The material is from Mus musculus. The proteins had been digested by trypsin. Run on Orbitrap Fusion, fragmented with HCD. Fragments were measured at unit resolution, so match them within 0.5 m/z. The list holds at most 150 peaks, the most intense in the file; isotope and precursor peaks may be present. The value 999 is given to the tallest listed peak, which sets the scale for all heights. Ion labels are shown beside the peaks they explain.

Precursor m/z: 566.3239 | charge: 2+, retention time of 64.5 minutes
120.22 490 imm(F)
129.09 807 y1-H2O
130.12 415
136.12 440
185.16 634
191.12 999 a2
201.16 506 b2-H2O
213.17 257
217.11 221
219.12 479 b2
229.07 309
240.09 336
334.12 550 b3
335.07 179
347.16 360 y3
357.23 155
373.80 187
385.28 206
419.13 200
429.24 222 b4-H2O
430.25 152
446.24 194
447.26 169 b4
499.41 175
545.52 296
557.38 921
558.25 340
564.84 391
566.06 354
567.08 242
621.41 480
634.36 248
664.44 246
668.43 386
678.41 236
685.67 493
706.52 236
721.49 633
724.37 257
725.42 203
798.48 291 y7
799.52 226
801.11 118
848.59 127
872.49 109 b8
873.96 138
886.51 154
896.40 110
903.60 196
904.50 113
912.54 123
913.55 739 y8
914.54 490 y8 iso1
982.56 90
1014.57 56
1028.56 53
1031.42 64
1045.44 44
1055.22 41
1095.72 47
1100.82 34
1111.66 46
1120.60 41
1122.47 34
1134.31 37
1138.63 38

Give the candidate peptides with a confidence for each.
AFDLQPISLK
P(correct): 99%

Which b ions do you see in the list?
b2, b3, b4 and b8.

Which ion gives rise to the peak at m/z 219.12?
m/z: 219.12 | Ion: b2 | Description: the first 2 residues (AF), charge 1+

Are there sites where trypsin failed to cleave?
Missed cleavages: none.